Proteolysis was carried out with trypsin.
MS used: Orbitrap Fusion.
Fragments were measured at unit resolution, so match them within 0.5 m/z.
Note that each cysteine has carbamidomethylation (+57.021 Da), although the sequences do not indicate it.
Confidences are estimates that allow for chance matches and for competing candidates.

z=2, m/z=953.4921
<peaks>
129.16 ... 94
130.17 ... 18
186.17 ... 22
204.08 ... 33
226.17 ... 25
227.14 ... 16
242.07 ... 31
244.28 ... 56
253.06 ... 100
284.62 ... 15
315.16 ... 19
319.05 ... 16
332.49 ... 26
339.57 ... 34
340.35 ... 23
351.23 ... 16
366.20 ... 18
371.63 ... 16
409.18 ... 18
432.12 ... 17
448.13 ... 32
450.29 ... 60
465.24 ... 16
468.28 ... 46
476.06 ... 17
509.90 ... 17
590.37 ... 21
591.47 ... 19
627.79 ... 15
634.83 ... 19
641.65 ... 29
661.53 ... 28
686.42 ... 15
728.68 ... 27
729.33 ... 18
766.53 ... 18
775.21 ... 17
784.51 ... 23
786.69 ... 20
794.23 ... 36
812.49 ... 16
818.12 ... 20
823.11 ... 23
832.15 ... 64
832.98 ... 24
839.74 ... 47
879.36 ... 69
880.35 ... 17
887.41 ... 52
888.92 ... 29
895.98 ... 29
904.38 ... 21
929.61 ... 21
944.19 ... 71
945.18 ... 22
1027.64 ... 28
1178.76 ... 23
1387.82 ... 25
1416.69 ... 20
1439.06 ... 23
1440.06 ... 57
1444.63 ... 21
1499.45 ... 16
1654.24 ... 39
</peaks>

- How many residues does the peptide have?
  Residue count: 17.

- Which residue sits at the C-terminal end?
  K, lysine.

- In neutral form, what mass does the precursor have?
  1904.970 Da, calculated as (m/z − 1.00728) × 2.

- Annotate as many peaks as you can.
  244.28 is y2 +PK; 728.68 is y6; 1027.64 is y9 +PSD; 1439.06 is y13; 1654.24 is y15 +SK; 895.98 is y16²⁺ +H; 253.06 is b2 +DH; 468.28 is b4 +SK; 879.36 is b8; 1178.76 is b11 +PSD; 832.15 is b15²⁺; 129.16 is y1-H2O; 226.17 is y2-H2O; 450.29 is b4-H2O; 661.53 is b6-NH3; 944.19 is precursor-H2O²⁺; 880.35 is b8+i

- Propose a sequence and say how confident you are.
  1) DHSKPISNPSDNKELPK: 99%

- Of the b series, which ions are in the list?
  b2, b4, b8, b11 and b15.

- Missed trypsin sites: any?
  1; cleavage was missed after K13.

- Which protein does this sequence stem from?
  Trans-Golgi network integral membrane protein 2 (TGOLN2, O43493), residues 261 to 277.

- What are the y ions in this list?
  y2, y6, y9, y13, y15 and y16.